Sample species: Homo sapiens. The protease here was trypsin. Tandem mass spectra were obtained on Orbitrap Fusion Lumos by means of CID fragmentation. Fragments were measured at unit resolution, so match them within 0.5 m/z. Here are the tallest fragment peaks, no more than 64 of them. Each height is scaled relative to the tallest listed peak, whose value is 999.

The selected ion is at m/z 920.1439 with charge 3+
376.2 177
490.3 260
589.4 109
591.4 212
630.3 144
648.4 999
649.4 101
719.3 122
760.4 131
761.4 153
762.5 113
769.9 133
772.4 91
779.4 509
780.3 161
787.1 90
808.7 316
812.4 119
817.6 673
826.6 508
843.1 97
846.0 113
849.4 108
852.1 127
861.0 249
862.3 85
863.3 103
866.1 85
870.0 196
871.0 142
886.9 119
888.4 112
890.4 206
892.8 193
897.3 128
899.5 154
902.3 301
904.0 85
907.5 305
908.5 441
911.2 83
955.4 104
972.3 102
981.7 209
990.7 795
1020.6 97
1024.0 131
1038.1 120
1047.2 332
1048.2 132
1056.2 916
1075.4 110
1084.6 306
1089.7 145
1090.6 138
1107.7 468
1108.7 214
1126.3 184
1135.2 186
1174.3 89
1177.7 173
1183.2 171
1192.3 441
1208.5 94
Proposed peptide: M(ox)QTDK(tmt)PFDQTTISLQMGTNK(tmt)
ID confidence: 0.99
PTMs: oxidation on M1, a TMT 6/10/11-plex tag on K5 and a TMT 6/10/11-plex tag on K20; Monoisotopic mass: 2757.4083 Da; Precursor mass error: +0.6 ppm; Cleavages seen: 12 of 19; Source protein: Calponin-3 (CNN3, Q15417); Protein positions: 193-212
Ions assigned: 648.4 y4, 1056.2 b16^2, 990.7 b15^2, 817.6 b12-18^2, 779.4 y5, 826.6 b12^2, 1107.7 y8, 1192.3 b19^2, 1047.2 b16-18^2, 1084.6 b17^2, 907.5 y6, 490.3 y2, 861.0 b13-18^2, 1108.7 y8 isotope, 591.4 y3, 890.4 y6-17, 870.0 b13^2, 1135.2 b18^2, 376.2 y1, 780.3 y5 isotope, 630.3 y4-18, 769.9 b11^2, 719.3 b10^2, 849.4 b5, 955.4 y15^2, 649.4 y4 isotope, 1020.6 y7, 1208.5 b8